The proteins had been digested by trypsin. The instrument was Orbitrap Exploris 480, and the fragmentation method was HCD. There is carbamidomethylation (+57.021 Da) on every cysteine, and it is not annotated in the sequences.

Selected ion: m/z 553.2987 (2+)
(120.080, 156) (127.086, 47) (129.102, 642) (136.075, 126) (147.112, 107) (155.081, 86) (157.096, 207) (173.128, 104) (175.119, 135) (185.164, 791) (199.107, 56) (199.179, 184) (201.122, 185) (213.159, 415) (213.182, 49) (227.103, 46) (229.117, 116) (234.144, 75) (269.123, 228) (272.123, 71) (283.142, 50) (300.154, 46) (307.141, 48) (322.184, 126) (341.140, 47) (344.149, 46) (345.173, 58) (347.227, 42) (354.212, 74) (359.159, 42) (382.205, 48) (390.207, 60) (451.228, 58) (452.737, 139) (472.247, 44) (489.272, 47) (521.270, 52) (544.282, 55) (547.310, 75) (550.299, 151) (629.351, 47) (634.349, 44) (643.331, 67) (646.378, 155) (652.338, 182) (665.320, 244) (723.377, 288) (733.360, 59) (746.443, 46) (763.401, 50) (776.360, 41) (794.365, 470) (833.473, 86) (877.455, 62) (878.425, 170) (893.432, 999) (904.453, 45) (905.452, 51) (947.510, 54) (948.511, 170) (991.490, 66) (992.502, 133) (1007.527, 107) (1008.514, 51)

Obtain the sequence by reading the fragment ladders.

The precursor ion at m/z 553.2987 carries charge 2+, so its neutral mass is 1104.583 Da.

y series, reading in from the C-terminus, initial value water plus a proton (19.018):
y1 175.119: +156.101 = R
y2 322.184: +147.065 = F
y3 451.228: +129.044 = E
y4 550.299: +99.071 = V
y5 665.320: +115.021 = D
y6 794.365: +129.045 = E
y7 893.432: +99.067 = V
y8 992.502: +99.070 = V
From the last y ion to the whole peptide (MH+): 113.09 = L/I

The spectrum matches LVVEDVEFR, whose calculated mass is 1104.582 Da. Note that the steps do not separate L from I.

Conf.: 99%
Fragment ions: y1 = 175.119 | y2 = 322.184 | y3 = 451.228 | y4 = 550.299 | y5 = 665.320 | y6 = 794.365 | y7 = 893.432 | y8 = 992.502 | b2 = 213.159 | y6-H2O = 776.360 | a2 = 185.164 | internal-VE-CO = 201.122 | internal-VE = 229.117 | imm. F = 120.080